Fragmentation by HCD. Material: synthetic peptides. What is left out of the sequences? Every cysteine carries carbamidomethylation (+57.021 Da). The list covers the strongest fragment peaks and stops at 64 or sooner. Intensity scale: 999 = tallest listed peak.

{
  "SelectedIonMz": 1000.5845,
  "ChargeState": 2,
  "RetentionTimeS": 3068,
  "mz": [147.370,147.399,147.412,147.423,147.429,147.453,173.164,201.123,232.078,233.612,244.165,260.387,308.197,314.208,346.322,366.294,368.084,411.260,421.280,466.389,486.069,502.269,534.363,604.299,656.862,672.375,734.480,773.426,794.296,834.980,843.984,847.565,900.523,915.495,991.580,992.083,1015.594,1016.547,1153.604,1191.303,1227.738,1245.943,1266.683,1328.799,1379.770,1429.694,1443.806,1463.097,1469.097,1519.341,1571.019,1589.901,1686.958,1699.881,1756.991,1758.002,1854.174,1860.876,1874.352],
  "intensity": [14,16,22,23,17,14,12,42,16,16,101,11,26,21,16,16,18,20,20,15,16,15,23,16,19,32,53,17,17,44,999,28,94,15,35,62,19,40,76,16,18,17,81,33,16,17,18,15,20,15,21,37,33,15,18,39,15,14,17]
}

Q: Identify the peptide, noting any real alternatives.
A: SLLPPLIIHTAATPMSLPK (99%)

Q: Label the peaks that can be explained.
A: 201.12 is b2 | 244.17 is y2 | 308.20 is internal LPP | 314.21 is b3 | 411.26 is b4 | 421.28 is internal LLPP | 534.36 is internal PPLII | 672.38 is y6 | 734.48 is b7 | 773.43 is y7 | 834.98 is y16-H2O^2 | 843.98 is y16^2 | 847.57 is b8 | 900.52 is y17^2 | 915.50 is y9 | 991.58 is precursor-H2O^2 | 992.08 is precursor-H2O^2 M+1 | 1016.55 is y10 | 1153.60 is y11 | 1227.74 is b12 | 1266.68 is y12 | 1328.80 is b13 | 1379.77 is y13 | 1589.90 is y15 | 1686.96 is y16 | 1756.99 is b17

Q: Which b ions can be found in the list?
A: b2, b3, b4, b7, b8, b12, b13 and b17.

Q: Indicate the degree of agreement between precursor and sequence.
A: By calculation the m/z is 1000.5843, which means an error of +0.2 ppm.